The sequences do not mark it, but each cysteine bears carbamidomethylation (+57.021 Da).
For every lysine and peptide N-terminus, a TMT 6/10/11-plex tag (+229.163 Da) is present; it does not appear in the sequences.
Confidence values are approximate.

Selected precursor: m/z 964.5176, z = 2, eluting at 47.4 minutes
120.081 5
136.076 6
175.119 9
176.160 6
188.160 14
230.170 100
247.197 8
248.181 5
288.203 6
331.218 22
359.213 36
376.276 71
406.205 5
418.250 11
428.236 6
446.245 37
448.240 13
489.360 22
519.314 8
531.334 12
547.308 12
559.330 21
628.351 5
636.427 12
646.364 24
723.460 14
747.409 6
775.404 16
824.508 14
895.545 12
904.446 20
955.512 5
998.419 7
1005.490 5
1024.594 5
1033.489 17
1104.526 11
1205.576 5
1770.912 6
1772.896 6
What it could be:
  ESLSEEEATSFIK - firm
Mods: only the fixed ones
Chemical formula: C79[13C]8H140N16[15N]2O30
Error: +0.8 ppm
Share of listed intensity explained: 82%
Source protein: Death-associated protein kinase 2 (Dapk2, Q8VDF3)
Observed mass: 1927.021 Da
Order not shown by the fragments: none
Fragment annotation:
- 120.081: immonium F
- 230.170: cleaved tag
- 331.218: a1
- 359.213: b1
- 376.276: y1
- 418.250: a2
- 428.236: b2-H2O
- 446.245: b2
- 489.360: y2
- 531.334: a3
- 559.330: b3
- 628.351: b4-H2O
- 636.427: y3
- 646.364: b4
- 723.460: y4
- 747.409: a5
- 775.404: b5
- 824.508: y5
- 895.545: y6
- 904.446: b6
- 955.512: prec-H2O++
- 1005.490: a7
- 1024.594: y7
- 1033.489: b7
- 1104.526: b8
- 1205.576: b9

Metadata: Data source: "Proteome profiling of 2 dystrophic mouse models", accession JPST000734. Material from Mus musculus was analysed. enzyme=trypsin. Recorded with HCD fragmentation (instrument: Q Exactive).